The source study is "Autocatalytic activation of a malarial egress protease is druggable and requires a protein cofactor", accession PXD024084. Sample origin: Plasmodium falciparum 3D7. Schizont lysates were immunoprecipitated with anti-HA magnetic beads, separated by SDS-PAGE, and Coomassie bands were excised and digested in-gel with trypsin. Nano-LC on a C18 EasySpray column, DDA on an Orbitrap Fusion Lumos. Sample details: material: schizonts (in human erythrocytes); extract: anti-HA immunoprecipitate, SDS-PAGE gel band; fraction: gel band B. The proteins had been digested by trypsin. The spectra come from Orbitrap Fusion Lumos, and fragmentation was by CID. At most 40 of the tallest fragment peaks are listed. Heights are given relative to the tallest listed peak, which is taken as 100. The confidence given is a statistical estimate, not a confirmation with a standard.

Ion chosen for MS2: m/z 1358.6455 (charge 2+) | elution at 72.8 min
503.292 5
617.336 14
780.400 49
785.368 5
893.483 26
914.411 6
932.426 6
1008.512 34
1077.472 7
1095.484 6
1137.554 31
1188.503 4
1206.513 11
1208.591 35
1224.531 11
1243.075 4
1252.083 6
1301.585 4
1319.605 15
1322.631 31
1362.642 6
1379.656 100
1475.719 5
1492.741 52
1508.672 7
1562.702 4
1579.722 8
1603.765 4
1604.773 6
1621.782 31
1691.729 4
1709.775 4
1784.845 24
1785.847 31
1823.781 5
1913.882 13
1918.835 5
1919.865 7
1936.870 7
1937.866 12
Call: VDTSGTLEEYELGNAEDIYNNLTR 90%
Chemical formula: C115H178N30O46
Calculated mass: 2715.2511 Da
Precursor mass error: +9.3 ppm
Explained intensity: 94%
Bond coverage: 13 of 23
Protein: Serine-repeat antigen protein 6 (SERA6, Q9TY96)
Position in protein: 429-452
Taxon: Plasmodium falciparum
Neutral mass: 2715.276 Da
Residues the ladder does not order: V1-E8, N21-R24
Peak assignments:
| m/z | ion |
|---|---|
| 503.292 | y4 |
| 617.336 | y5 |
| 780.400 | y6 |
| 785.368 | b8-18 |
| 893.483 | y7 |
| 914.411 | b9-18 |
| 932.426 | b9 |
| 1008.512 | y8 |
| 1077.472 | b10-18 |
| 1095.484 | b10 |
| 1137.554 | y9 |
| 1206.513 | b11-18 |
| 1208.591 | y10 |
| 1224.531 | b11 |
| 1243.075 | y22-17(2+) |
| 1319.605 | b12-18 |
| 1322.631 | y11 |
| 1379.656 | y12 |
| 1475.719 | y13-17 |
| 1492.741 | y13 |
| 1508.672 | b14 |
| 1579.722 | b15 |
| 1603.765 | y14-18 |
| 1604.773 | y14-18 13C |
| 1621.782 | y14 |
| 1691.729 | b16-17 |
| 1784.845 | y15 |
| 1785.847 | y15 13C |
| 1823.781 | b17 |
| 1913.882 | y16 |
| 1936.870 | b18 |
| 1937.866 | b18 13C |